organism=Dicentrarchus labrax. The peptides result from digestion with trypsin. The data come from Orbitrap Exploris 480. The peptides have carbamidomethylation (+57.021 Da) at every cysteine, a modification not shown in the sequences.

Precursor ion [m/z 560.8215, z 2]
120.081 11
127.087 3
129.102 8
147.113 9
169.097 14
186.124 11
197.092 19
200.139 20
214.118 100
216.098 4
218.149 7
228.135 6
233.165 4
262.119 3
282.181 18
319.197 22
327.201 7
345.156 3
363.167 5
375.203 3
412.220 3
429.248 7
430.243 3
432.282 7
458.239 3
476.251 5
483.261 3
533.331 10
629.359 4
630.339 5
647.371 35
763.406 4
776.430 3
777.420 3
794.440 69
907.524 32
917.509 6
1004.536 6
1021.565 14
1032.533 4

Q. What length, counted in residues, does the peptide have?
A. Residues: 10.

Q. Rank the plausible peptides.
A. VNIFNTLTAK, probability 99%

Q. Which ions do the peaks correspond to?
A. 214.12: b2, 794.44: y7, 647.37: y6, 907.52: y8, 319.20: y3, 200.14: y2-H2O, 197.09: b2-NH3, 1021.57: y9, 186.12: a2, 120.08: immonium F, 533.33: y5, 147.11: y1, 129.10: y1-H2O, 327.20: b3, 218.15: y2, 432.28: y4, 1004.54: y9-NH3, 228.14: internal NI, 363.17: internal FNT, 630.34: y6-NH3, 476.25: internal IFNT, 629.36: y6-H2O, 216.10: internal NT, 262.12: internal FN, 777.42: y7-NH3, 345.16: internal FNT-H2O, 375.20: internal NIF, 776.43: y7-H2O